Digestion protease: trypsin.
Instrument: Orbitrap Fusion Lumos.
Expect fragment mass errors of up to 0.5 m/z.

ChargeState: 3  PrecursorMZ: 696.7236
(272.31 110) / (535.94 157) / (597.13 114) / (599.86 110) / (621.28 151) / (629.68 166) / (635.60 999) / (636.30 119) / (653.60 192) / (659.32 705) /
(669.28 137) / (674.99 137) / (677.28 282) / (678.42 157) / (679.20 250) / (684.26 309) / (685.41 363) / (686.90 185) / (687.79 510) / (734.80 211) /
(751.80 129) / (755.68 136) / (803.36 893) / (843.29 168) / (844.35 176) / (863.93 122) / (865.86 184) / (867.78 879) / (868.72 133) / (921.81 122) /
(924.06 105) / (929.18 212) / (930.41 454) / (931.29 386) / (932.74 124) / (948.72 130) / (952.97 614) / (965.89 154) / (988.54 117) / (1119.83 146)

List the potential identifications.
{"LAGLEHDLQQLDRPLTLR": "99%"}

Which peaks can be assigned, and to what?
  535.94 y13+++
  621.28 b6
  635.60 y16+++
  659.32 y17+++
  677.28 y11++
  734.80 y12++
  755.68 y6
  803.36 y13++
  867.78 y14++
  924.06 y15++
  948.72 b17-H2O++
  952.97 y16++
  988.54 y17++

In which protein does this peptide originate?
Proton pump-interactor 1 (SELMODRAFT_439912, D8R878), residues 218 to 235; it is shared, with other genes numbering 1.

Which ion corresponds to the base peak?
m/z 635.60 = y16+++; the last 16 residues (GLEHDLQQLDRPLTLR), charge 3+.

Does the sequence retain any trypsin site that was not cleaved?
No.